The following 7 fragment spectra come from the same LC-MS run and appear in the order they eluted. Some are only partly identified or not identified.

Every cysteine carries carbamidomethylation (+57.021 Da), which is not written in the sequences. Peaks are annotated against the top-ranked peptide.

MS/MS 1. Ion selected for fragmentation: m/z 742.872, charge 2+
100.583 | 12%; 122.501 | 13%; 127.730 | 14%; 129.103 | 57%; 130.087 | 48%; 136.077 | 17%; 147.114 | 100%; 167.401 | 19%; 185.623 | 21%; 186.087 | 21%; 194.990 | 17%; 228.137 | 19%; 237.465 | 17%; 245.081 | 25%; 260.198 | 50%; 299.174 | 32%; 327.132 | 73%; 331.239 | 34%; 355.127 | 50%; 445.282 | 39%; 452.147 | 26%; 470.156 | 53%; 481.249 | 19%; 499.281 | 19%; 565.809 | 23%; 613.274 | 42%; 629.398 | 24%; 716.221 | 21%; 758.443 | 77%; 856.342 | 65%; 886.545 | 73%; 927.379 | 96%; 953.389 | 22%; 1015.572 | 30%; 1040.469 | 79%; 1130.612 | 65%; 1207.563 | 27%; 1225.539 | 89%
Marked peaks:
| m/z | ion |
|---|---|
| 147.11 | y1 |
| 260.20 | y2 |
| 331.24 | y3 |
| 445.28 | y4 |
| 629.40 | y6 |
| 758.44 | y7 |
| 886.55 | y8 |
| 1015.57 | y9 |
| 1130.61 | y10 |
| 565.81 | y10^2 |
| 355.13 | b4 |
| 470.16 | b5 |
| 856.34 | b8 |
| 927.38 | b9 |
| 1040.47 | b10 |
| 1225.54 | b12 |
| 613.27 | b12^2 |
| 129.10 | y1-H2O |
| 130.09 | y1-NH3 |
| 499.28 | y9-H2O^2 |
| 452.15 | b5-H2O |
| 327.13 | a4 |
| 186.09 | internal NA |
| 228.14 | internal IN |
| 299.17 | internal AIN |
Putative peptide: AD[Dehydrated]GEDEKEAINAIK (prob. 65%); else ADGE[Dehydrated]DEKEAINAIK (prob. 20%)
Measured neutral mass: 1483.729 Da

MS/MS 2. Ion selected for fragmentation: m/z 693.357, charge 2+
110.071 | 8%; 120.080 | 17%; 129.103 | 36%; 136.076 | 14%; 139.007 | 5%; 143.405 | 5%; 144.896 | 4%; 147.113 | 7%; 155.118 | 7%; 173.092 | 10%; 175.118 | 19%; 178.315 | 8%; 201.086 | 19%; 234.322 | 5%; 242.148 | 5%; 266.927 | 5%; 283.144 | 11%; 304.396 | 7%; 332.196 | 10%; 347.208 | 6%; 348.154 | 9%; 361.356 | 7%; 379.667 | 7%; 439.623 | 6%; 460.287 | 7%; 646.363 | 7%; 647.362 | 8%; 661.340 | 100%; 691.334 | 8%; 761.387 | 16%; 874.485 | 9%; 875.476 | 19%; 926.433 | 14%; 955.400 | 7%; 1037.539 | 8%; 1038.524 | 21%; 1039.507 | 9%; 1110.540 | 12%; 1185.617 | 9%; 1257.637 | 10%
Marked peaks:
| m/z | ion |
|---|---|
| 175.12 | y1 |
| 646.36 | y5 |
| 761.39 | y6 |
| 1037.54 | y8 |
| 201.09 | b2 |
| 348.15 | b3 |
| 173.09 | a2 |
| 120.08 | imm. F |
| 136.08 | imm. Y |
| 647.36 | y5 iso1 |
Putative peptide: AEFYLDTNQKR selected as M+1 (prob. 99%)
Cleavages seen: 5 of 10
Measured neutral mass: 1384.699 Da (M+1 peak)

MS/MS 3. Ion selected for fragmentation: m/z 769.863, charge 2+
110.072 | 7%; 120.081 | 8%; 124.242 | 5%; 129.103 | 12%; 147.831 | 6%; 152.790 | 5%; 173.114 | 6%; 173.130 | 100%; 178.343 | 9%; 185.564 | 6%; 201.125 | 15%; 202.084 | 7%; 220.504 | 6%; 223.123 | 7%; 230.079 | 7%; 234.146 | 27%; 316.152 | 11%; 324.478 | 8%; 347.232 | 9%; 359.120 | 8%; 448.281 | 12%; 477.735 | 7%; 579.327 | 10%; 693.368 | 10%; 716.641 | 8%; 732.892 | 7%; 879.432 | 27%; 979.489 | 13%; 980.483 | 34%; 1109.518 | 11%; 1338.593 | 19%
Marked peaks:
| m/z | ion |
|---|---|
| 234.15 | y2 |
| 347.23 | y3 |
| 448.28 | y4 |
| 579.33 | y5 |
| 693.37 | y6 |
| 879.43 | y8 |
| 980.48 | y9 |
| 1109.52 | y10 |
| 1338.59 | y12 |
| 201.13 | b2 |
| 316.15 | b3 |
| 129.10 | y1-H2O |
| 173.13 | a2 |
| 202.08 | internal DN-CO |
| 230.08 | internal DN |
| 359.12 | internal DNE |
Putative peptide: SIDNETGQ[Deamidated]NMTISK (prob. 85%); else SIDNETGQN[Deamidated]MTISK (prob. 10%)
Cleavages seen: 10 of 13
Measured neutral mass: 1537.711 Da

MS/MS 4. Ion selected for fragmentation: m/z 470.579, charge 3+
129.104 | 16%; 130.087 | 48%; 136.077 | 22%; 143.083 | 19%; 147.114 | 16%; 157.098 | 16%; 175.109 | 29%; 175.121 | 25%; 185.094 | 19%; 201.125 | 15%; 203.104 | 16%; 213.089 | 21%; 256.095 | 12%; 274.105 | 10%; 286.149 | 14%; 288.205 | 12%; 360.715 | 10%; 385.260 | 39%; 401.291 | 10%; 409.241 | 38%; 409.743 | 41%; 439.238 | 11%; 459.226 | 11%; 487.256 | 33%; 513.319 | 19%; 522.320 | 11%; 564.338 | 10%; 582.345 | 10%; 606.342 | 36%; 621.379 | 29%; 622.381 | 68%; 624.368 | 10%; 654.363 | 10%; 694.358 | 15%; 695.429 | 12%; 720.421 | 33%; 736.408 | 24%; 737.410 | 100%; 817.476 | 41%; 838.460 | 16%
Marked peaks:
| m/z | ion |
|---|---|
| 147.11 | y1 |
| 654.36 | y5 |
| 129.10 | y1-H2O |
| 130.09 | y1-NH3 |
Putative peptide: NPDDLSLHQELK selected as M+1 (prob. 45%)
Measured neutral mass: 1408.715 Da (M+1 peak)

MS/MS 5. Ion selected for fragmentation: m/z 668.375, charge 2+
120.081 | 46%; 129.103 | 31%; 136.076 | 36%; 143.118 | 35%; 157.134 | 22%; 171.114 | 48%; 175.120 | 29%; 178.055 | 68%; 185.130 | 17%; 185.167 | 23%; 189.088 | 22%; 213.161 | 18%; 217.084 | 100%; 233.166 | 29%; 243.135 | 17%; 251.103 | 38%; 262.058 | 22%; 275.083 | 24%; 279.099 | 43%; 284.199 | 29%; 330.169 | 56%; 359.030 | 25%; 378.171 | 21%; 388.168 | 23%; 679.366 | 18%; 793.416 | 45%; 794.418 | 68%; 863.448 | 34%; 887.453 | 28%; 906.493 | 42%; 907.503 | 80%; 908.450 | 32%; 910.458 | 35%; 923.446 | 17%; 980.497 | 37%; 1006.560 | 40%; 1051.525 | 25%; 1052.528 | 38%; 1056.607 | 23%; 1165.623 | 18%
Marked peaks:
| m/z | ion |
|---|---|
| 679.37 | y7 |
| 793.42 | y8 |
| 906.49 | y9 |
| 217.08 | b2 |
| 330.17 | b3 |
| 129.10 | y1-H2O |
| 189.09 | a2 |
| 794.42 | y8 iso1 |
| 907.50 | y9 iso1 |
Putative peptide: SEIVLNSSSTGIK selected as M+1 (prob. 85%)
Cleavages seen: 5 of 12
Measured neutral mass: 1334.735 Da (M+1 peak)

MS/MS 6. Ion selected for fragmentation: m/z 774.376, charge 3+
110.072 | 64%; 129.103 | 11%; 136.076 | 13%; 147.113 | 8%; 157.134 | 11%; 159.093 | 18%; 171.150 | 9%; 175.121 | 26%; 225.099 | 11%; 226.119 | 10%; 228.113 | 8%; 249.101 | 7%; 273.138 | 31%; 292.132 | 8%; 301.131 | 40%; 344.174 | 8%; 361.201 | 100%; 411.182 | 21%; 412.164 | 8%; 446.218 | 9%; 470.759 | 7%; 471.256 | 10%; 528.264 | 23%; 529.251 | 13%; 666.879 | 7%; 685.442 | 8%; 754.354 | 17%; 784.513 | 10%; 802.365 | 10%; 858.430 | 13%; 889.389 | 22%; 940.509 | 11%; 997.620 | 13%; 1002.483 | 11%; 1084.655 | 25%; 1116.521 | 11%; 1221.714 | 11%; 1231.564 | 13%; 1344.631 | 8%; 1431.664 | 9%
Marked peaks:
| m/z | ion |
|---|---|
| 175.12 | y1 |
| 361.20 | y2 |
| 802.37 | y5 |
| 889.39 | y6 |
| 1002.48 | y7 |
| 1116.52 | y8 |
| 1231.56 | y9 |
| 1344.63 | y10 |
| 1431.66 | y11 |
| 301.13 | b2 |
| 528.26 | b4 |
| 344.17 | y2-NH3 |
| 411.18 | b3-H2O |
| 412.16 | b3-NH3 |
| 273.14 | a2 |
| 225.10 | internal HS |
| 226.12 | internal PQ |
| 292.13 | internal YQ |
| 110.07 | imm. H |
| 136.08 | imm. Y |
| 159.09 | imm. W |
Putative peptide: HYQVPQHSLN[Deamidated]NLSYYDWR (prob. 60%); else HYQVPQHSLNNLSYYDWR selected as M+1 (prob. 20%)
Measured neutral mass: 2320.106 Da

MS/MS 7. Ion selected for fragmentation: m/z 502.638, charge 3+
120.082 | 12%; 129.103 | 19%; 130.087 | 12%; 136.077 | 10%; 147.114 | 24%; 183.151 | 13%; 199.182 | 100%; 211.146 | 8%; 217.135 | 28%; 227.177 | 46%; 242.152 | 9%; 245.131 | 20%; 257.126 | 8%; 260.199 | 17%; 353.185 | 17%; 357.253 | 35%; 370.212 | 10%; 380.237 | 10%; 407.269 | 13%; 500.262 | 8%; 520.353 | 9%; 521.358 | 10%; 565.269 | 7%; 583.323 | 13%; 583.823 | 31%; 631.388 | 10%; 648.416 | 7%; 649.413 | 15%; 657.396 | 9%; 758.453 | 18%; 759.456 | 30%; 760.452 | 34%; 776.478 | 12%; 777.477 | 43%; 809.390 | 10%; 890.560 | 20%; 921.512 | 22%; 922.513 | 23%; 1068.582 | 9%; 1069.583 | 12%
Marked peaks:
| m/z | ion |
|---|---|
| 147.11 | y1 |
| 260.20 | y2 |
| 357.25 | y3 |
| 657.40 | y6 |
| 758.45 | y7 |
| 921.51 | y8 |
| 1068.58 | y9 |
| 583.32 | y10^2 |
| 227.18 | b2 |
| 129.10 | y1-H2O |
| 130.09 | y1-NH3 |
| 199.18 | a2 |
| 183.15 | internal IP-CO |
| 211.15 | internal IP |
| 217.14 | internal PF-CO |
| 245.13 | internal PF |
| 120.08 | imm. F |
| 136.08 | imm. Y |
| 583.82 | y10^2 iso1 |
| 759.46 | y7 iso1 |
| 922.51 | y8 iso1 |
| 1069.58 | y9 iso1 |
Putative peptide: ILIPFYTGKDPLK selected as M+1 (prob. 99%)
Cleavages seen: 9 of 12
Measured neutral mass: 1504.892 Da (M+1 peak)

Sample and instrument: The enzyme used for digestion was trypsin. The spectra come from Orbitrap Fusion Lumos, and fragmentation was by HCD.